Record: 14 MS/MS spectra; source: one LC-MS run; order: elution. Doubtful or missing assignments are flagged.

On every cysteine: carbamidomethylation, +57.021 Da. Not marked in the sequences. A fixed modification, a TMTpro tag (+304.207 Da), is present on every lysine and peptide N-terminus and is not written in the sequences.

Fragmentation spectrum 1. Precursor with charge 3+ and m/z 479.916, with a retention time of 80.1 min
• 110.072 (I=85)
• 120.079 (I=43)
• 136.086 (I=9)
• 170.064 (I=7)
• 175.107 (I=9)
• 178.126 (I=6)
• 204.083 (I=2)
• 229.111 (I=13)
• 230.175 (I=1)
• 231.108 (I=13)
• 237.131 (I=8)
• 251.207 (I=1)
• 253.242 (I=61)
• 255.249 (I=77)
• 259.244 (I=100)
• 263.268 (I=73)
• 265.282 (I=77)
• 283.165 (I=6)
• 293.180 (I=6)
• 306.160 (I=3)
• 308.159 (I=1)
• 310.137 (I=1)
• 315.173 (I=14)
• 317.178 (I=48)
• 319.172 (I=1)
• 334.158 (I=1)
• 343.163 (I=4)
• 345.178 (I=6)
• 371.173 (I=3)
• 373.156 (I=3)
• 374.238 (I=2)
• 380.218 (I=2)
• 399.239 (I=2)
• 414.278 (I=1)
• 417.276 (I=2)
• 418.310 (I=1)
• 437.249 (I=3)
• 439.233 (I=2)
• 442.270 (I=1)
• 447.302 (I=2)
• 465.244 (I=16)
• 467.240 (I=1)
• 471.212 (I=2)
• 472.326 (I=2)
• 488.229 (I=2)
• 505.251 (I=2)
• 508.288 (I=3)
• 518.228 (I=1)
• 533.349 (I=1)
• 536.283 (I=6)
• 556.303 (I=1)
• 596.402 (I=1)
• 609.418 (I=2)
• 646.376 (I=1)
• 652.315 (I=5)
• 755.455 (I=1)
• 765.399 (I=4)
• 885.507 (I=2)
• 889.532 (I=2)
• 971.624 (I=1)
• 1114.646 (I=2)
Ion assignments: 319.172 y3, 505.251 y4, 652.315 y5, 765.399 y6, 465.244 b1, 536.283 b2, 488.229 y4-NH3, 437.249 a1, 508.288 a2, 110.072 immonium H, 120.079 immonium F
Hits:
* CAHLFWSGR, about even

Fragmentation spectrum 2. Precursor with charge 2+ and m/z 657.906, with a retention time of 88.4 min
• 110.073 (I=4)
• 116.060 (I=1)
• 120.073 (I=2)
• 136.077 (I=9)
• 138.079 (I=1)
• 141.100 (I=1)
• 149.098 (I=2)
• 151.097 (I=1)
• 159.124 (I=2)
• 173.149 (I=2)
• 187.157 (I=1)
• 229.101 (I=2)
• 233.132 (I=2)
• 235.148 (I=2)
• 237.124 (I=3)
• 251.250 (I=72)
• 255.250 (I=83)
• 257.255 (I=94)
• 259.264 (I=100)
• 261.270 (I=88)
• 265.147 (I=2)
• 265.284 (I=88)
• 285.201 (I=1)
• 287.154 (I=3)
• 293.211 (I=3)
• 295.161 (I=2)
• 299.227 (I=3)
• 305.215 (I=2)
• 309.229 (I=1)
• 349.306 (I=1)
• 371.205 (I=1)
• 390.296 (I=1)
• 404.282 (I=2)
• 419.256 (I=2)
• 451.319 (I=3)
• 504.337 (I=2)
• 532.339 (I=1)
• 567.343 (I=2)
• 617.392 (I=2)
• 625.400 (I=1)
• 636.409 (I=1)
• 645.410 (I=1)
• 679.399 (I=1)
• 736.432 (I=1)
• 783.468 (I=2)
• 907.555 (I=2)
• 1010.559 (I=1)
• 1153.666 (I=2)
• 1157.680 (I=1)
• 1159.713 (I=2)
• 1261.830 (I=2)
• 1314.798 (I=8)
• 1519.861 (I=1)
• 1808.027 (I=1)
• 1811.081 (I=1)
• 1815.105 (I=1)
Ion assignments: 451.319 y1, 636.409 y3, 783.468 y4, 419.256 b2, 532.339 b3, 679.399 b4, 736.432 b5, 504.337 a3, 1314.798 prec, 305.215 intact tag
Hits:
* GGIFGQK, more likely than not

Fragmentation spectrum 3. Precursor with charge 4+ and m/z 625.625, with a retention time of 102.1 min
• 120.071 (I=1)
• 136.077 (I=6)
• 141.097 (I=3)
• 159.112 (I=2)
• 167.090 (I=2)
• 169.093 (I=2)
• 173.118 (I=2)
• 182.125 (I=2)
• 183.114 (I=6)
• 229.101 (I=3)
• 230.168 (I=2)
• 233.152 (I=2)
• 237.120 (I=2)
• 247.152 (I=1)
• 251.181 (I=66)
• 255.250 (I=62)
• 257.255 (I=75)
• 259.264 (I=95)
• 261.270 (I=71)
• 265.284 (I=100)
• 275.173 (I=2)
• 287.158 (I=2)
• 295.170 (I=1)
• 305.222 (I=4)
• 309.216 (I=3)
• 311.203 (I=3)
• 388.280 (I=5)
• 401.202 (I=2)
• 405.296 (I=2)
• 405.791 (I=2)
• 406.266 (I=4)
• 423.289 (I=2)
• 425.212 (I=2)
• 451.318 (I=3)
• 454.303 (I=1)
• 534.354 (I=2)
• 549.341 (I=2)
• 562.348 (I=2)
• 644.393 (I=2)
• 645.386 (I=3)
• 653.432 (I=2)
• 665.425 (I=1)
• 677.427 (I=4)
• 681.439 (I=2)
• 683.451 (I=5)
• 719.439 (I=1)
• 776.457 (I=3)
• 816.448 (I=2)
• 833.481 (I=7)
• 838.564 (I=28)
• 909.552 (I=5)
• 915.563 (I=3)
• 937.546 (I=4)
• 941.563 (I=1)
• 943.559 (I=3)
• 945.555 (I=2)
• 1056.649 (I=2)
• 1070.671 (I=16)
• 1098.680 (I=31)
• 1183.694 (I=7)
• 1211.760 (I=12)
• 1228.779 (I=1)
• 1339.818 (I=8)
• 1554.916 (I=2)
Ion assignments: 451.318 y1, 534.354 y2, 719.439 y4, 776.457 y5, 833.481 y6, 406.266 b1, 838.564 b2, 1098.680 b4, 1211.760 b5, 1339.818 b6, 645.386 y3-NH3, 816.448 y6-NH3, 136.077 immonium Y
Hits:
* TKPYIQVDIGGGQT[-18.0106]K, highly likely

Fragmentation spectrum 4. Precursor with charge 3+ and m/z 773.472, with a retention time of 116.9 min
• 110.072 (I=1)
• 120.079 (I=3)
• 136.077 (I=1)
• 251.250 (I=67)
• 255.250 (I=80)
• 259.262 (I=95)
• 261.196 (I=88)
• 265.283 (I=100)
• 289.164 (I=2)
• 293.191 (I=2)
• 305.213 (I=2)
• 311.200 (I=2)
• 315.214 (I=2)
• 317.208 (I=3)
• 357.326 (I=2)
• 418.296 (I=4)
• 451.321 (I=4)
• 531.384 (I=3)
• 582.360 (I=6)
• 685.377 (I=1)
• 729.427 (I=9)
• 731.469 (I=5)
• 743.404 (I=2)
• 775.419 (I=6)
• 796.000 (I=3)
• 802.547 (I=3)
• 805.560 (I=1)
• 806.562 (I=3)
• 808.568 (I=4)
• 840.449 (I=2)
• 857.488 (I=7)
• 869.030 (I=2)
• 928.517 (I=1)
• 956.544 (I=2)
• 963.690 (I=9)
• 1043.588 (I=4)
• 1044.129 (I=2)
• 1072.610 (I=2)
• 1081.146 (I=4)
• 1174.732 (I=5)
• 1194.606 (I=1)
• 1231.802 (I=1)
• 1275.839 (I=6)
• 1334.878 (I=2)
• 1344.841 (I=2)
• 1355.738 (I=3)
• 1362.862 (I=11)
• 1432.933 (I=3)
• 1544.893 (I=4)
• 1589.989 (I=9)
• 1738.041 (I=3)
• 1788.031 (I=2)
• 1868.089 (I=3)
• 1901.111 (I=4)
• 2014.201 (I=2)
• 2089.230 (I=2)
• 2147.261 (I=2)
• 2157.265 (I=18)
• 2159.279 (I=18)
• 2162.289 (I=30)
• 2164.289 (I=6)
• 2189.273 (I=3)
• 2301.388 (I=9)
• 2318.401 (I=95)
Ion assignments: 451.321 y1, 582.360 y2, 729.427 y3, 857.488 y4, 956.544 y5, 1043.588 y6, 1355.738 y9, 1788.031 y10, 1901.111 y11, 418.296 b1, 531.384 b2, 963.690 b3, 1275.839 b6, 1362.862 b7, 731.469 b8^2, 1589.989 b9, 869.030 b10^2, 1868.089 b11, 1344.841 b7-H2O, 2318.401 prec, 120.079 immonium F, 305.213 intact tag
Hits:
* LLKPNTSVQFMK, highly likely

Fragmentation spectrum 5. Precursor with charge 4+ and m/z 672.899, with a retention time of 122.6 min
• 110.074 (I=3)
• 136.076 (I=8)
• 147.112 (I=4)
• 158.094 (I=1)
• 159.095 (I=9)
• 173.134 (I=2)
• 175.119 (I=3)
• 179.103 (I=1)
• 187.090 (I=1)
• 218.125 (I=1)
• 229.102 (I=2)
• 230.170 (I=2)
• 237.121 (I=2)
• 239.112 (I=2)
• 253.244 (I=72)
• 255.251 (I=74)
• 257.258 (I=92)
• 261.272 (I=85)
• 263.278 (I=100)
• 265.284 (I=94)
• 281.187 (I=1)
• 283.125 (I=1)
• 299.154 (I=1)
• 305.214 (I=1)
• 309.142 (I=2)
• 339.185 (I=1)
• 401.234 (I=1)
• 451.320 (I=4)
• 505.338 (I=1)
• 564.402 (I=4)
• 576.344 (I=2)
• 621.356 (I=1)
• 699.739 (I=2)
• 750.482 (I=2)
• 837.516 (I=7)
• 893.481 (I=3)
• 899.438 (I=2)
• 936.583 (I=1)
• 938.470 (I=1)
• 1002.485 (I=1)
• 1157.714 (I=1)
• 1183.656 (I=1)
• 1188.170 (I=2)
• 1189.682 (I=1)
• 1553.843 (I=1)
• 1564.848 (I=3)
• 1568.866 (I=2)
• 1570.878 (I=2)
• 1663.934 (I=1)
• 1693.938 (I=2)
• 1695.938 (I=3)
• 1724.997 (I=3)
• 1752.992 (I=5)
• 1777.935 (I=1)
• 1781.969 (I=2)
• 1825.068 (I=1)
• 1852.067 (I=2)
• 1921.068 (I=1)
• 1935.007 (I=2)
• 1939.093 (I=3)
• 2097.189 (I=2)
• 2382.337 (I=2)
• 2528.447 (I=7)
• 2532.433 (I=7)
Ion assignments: 451.320 y1, 564.402 y2, 750.482 y3, 837.516 y4, 936.583 y5, 1921.068 b12-NH3, 136.076 immonium Y, 305.214 intact tag
Hits:
* VENGKIYQNPVSWLK at M+1, less likely
* VEN[+0.9840]GKIYQNPVSWLK, less likely
A deamidated peptide is hard to tell from a heavier isotope of the unmodified one.

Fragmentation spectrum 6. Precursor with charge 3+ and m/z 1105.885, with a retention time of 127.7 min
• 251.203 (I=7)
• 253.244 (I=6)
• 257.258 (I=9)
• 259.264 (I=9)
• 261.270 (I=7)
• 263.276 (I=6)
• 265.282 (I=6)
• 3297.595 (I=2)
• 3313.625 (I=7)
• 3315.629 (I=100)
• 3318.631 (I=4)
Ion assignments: 3315.629 prec
Hits:
* QLQETRAQDLASN[-17.0265]QSECDM[+15.9949]AWVK, less likely
* QLQETRAQDLASNQ[-17.0265]SECDM[+15.9949]AWVK, less likely
* QLQETRAQ[-17.0265]DLASNQSECDM[+15.9949]AWVK, less likely
* Q[-17.0265]LQETRAQDLASNQSECDM[+15.9949]AWVK, less likely
Localization is not certain.

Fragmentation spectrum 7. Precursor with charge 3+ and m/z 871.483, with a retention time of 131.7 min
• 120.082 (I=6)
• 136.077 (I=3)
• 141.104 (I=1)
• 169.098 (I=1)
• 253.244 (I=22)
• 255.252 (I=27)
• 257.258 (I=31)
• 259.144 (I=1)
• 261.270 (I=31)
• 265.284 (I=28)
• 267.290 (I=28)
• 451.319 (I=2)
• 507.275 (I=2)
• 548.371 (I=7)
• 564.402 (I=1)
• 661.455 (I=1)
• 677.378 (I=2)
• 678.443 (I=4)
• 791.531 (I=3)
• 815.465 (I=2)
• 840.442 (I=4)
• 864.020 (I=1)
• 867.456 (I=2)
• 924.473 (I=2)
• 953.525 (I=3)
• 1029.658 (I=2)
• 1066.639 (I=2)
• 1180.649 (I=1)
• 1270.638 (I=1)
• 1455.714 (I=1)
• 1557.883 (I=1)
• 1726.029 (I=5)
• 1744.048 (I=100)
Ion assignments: 451.319 y1, 548.371 y2, 661.455 y3, 1029.658 y7, 867.456 b6, 924.473 b7, 1270.638 b10, 1455.714 b12, 120.082 immonium F
Hits:
* SAGAFEGFQAQGQPASLLPK, highly likely

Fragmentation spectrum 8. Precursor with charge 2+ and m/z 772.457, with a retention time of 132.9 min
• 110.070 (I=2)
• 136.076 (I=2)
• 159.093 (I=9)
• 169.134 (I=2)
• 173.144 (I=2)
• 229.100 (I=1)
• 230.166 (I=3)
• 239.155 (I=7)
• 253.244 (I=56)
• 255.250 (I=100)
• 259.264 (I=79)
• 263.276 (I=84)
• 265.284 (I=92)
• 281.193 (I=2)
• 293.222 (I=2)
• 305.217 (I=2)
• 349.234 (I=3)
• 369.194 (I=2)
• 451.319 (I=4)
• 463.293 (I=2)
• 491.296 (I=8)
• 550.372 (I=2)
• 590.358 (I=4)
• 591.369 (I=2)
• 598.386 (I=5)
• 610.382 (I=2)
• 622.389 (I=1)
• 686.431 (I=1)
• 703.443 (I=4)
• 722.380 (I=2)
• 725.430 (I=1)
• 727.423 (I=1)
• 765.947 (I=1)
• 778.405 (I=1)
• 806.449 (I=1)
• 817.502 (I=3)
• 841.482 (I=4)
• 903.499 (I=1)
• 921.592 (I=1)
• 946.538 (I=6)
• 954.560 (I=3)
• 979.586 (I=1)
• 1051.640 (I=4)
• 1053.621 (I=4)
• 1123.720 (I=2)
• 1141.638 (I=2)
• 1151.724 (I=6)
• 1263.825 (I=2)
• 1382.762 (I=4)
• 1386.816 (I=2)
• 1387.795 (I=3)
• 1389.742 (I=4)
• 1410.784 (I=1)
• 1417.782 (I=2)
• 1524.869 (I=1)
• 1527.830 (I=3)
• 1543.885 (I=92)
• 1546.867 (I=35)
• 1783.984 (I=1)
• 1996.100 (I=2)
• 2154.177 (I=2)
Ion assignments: 451.319 y1, 598.386 y2, 727.423 y3, 841.482 y4, 954.560 y5, 1053.621 y6, 491.296 b1, 590.358 b2, 703.443 b3, 817.502 b4, 946.538 b5, 463.293 a1, 159.093 immonium W
Hits:
* WVLNEFK, highly likely

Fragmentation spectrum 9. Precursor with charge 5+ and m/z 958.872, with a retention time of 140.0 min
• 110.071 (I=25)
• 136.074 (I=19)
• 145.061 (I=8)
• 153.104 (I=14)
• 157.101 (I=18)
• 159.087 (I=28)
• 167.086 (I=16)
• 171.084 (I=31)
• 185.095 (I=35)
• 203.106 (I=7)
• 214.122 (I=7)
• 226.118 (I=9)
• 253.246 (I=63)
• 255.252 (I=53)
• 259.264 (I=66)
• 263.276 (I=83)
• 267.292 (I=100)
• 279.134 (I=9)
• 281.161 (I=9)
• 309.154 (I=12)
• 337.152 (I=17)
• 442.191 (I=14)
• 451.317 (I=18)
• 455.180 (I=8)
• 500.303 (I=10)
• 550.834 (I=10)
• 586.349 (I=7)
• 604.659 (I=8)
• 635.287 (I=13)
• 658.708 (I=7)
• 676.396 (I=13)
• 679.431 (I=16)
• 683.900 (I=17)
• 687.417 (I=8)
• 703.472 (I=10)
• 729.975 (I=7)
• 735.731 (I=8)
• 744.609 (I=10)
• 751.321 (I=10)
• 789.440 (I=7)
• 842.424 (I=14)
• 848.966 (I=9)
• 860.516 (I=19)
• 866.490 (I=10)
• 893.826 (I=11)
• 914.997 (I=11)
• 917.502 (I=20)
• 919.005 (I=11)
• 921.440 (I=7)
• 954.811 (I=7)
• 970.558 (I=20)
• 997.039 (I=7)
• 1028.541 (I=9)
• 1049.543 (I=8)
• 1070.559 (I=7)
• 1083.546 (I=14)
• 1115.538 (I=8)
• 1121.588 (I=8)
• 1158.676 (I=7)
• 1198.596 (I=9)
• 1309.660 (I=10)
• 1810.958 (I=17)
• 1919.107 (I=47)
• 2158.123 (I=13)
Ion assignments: no ion series assigned
Hits: not identified

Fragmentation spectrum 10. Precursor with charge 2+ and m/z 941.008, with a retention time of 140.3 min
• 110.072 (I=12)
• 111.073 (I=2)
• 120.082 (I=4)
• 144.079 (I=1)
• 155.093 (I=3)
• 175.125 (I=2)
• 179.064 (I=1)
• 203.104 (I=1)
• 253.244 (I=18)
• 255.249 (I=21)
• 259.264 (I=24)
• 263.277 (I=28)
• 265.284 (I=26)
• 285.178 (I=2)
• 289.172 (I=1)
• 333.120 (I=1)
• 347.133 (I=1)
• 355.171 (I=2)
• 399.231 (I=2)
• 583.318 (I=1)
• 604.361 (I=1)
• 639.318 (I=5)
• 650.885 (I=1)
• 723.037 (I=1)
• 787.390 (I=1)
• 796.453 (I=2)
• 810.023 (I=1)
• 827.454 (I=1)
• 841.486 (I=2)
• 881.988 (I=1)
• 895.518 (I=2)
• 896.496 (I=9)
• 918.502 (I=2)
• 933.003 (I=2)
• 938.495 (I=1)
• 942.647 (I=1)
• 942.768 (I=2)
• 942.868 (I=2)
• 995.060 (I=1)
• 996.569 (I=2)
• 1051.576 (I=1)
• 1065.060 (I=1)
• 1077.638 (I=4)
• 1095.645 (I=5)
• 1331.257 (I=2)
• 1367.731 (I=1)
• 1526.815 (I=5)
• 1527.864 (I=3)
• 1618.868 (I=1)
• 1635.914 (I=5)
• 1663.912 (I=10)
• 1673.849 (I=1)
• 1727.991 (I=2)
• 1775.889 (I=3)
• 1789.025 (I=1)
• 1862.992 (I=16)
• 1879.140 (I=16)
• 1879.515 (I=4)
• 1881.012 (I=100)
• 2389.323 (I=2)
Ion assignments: 355.171 y3, 639.318 y6, 796.453 b4, 895.518 b5, 996.569 b6, 1095.645 b7, 1663.912 b12, 896.496 b13^2, 1077.638 b7-H2O, 1635.914 a12, 1881.012 prec, 110.072 immonium H, 120.082 immonium F
Hits:
* NYTLVTVFGNLHQA, highly likely

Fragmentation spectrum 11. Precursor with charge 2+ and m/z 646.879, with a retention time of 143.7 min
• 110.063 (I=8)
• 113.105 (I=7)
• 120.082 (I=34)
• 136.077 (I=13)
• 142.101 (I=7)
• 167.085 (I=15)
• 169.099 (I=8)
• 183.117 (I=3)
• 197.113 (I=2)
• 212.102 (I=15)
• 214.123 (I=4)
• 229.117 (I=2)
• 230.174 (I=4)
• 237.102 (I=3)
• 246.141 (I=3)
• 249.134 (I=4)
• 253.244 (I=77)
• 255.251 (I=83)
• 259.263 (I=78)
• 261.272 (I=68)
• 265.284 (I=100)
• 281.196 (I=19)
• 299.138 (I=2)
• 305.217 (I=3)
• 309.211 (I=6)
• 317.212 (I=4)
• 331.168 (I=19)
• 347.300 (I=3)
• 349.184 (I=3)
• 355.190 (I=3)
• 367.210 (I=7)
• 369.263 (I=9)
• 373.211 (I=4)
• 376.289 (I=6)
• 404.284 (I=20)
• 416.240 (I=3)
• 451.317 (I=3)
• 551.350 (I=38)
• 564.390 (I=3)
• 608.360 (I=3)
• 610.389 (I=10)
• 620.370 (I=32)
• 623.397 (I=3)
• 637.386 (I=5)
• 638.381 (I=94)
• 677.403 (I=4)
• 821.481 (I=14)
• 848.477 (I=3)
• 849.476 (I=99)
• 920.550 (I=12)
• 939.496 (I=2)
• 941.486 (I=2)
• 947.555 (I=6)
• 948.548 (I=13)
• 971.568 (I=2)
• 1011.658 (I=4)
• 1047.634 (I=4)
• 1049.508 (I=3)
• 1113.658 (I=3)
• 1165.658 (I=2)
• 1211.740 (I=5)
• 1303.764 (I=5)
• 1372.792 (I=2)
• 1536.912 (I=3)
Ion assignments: 246.141 y2, 404.284 b1, 551.350 b2, 638.381 b3, 849.476 b5, 948.548 b6, 229.117 y2-NH3, 620.370 b3-H2O, 376.289 a1, 610.389 a3, 821.481 a5, 920.550 a6, 120.082 immonium F
Hits:
* VFSPNVVNL, almost certain

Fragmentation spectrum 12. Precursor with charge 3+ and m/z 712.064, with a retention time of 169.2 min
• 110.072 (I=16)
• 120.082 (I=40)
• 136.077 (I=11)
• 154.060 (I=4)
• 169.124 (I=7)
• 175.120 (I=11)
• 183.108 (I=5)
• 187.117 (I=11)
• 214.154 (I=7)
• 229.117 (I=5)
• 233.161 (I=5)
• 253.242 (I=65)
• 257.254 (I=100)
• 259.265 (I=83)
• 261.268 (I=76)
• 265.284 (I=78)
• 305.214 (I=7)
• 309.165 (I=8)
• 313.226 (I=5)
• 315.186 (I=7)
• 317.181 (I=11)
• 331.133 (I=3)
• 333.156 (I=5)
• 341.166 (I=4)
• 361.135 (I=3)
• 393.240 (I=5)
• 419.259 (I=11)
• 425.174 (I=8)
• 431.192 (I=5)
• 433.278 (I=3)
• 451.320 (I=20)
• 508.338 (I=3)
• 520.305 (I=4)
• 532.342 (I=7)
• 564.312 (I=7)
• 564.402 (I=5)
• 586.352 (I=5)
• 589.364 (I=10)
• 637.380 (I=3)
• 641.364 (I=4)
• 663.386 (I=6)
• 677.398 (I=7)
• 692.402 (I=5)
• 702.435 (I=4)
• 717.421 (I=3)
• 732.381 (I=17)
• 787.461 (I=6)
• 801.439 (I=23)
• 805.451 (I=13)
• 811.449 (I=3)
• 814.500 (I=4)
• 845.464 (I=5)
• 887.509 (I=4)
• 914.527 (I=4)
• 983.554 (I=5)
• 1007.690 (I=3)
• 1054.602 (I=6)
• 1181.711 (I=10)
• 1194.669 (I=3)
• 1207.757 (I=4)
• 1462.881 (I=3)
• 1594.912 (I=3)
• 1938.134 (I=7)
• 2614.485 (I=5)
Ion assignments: 175.120 y1, 564.312 y4, 677.398 y5, 805.451 y6, 419.259 b1, 532.342 b2, 589.364 b3, 801.439 b5, 914.527 b6, 787.461 y6-H2O, 983.554 b7-H2O, 120.082 immonium F, 305.214 intact tag
Hits:
* NLGPDLSNTLQIFLER, almost certain

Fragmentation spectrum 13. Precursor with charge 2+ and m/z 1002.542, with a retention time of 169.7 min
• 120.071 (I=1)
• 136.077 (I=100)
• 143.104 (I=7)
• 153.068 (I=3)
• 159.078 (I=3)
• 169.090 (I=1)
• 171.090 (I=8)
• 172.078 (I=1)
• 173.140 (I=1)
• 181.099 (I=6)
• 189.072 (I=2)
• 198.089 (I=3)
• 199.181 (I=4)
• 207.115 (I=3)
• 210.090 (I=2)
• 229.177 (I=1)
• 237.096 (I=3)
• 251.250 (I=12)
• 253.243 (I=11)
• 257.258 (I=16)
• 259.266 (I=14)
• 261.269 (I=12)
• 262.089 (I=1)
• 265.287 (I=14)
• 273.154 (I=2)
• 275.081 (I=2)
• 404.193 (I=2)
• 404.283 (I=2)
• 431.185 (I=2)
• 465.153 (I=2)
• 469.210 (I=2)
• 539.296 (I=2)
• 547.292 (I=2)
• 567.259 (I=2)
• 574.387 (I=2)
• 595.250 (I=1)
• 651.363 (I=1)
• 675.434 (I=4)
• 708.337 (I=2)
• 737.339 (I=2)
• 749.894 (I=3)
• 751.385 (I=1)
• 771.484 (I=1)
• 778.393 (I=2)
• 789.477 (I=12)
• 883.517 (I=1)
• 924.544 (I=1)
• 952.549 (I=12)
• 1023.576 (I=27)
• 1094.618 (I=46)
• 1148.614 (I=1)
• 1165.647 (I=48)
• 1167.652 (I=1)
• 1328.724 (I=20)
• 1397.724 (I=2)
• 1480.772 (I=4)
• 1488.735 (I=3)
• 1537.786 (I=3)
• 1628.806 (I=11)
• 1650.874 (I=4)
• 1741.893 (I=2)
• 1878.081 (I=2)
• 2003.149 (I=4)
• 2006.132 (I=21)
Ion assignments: 404.283 b1, 574.387 b3, 675.434 b4, 789.477 b5, 952.549 b6, 1023.576 b7, 1094.618 b8, 1165.647 b9, 1328.724 b10, 1488.735 b11, 1148.614 b9-NH3, 1628.806 b13-H2O, 1741.893 b14-H2O, 924.544 a6, 136.077 immonium Y
Hits:
* VGLTNYAAAYCTGLLL, almost certain

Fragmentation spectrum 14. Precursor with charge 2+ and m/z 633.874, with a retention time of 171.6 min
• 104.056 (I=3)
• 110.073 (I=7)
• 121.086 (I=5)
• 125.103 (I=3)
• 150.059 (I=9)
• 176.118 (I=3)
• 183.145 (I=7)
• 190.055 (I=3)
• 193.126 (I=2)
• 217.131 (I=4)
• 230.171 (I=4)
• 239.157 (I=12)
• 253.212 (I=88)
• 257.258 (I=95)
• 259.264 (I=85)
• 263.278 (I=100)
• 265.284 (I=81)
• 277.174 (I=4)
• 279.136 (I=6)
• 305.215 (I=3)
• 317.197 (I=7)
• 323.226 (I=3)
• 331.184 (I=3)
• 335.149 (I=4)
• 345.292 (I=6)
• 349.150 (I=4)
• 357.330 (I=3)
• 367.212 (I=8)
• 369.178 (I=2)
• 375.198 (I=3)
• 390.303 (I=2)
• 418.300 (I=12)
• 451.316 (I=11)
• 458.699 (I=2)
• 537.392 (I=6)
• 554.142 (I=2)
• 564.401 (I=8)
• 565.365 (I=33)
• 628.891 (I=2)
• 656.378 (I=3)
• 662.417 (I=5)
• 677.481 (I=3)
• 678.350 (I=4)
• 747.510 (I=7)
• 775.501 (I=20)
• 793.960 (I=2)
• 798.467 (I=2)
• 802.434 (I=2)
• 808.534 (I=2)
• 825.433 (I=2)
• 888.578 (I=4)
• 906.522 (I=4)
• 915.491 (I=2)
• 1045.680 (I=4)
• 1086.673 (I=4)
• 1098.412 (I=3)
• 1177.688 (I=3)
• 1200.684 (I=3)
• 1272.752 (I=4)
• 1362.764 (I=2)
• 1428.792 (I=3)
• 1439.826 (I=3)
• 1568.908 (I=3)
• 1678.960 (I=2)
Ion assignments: 150.059 y1, 418.300 b1, 565.365 b2, 662.417 b3, 775.501 b4, 888.578 b5, 390.303 a1, 747.510 a4, 305.215 intact tag
Hits:
* LFPLIQTM, more likely than not

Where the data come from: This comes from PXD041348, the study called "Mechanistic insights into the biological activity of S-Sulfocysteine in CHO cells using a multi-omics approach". Taxonomy: Cricetulus griseus. Conditions of this sample: run type: fraction series; strain: CHO-K1 GS; material: cells; extract: tryptic peptides, high pH reversed-phase fraction; fraction: fraction 4. Protein cleavage by trypsin. Spectra were acquired on timsTOF Pro.